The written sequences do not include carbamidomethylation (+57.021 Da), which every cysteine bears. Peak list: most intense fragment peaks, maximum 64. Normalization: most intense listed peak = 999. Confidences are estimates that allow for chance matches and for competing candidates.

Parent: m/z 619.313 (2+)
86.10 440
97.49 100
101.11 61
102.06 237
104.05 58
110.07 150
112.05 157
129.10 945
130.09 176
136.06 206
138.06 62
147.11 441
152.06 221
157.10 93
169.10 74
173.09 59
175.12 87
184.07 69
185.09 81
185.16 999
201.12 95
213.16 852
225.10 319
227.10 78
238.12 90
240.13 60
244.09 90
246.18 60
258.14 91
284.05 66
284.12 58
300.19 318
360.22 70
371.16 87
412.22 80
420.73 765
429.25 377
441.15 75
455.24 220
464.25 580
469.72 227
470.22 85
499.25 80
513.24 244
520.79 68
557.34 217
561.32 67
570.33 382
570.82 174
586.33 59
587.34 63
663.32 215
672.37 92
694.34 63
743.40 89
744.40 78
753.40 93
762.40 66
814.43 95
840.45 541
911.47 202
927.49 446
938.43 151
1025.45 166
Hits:
1. VLSPADKS[Phospho]NVK (0.99)
Modifications: phosphorylation on S8; Elemental formula: C50H89N14O20P; Monoisotopic mass: 1236.6115 Da; Intensity explained: 71%; Bonds covered: 5 of 10; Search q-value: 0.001; Neutral mass: 1236.611 Da; Order taken from the database: V1-L2, P4-S8
Annotation: 147.11 y1 | 246.18 y2 | 360.22 y3 | 938.43 y8 | 469.72 y8++ | 1025.45 y9 | 513.24 y9++ | 213.16 b2 | 300.19 b3 | 129.10 y1-H2O | 130.09 y1-NH3 | 429.25 y4-H3PO4 | 557.34 y5-H3PO4 | 672.37 y6-H3PO4 | 743.40 y7-H3PO4 | 840.45 y8-H3PO4 | 420.73 y8-H3PO4++ | 927.49 y9-H3PO4 | 464.25 y9-H3PO4++ | 520.79 y10-H3PO4++ | 185.16 a2 | 570.33 precursor-H3PO4++ | 157.10 int(SP-CO) | 169.10 int(PA) | 185.09 int(SP) | 201.12 int(LS) | 284.12 int(PAD) | 371.16 int(SPAD) | 412.22 int(PADK) | 86.10 immonium L/I | 101.11 immonium K

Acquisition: Species in the dataset: Macaca mulatta and Rattus norvegicus. Conditions of this sample: material: dorsolateral prefrontal cortex; time: 19.5 years of age; age group: aged, low tau phosphorylation; extract: heat-stable fraction, TiO2 phosphopeptide enrichment. For digestion, trypsin was used. Data were collected on Q Exactive.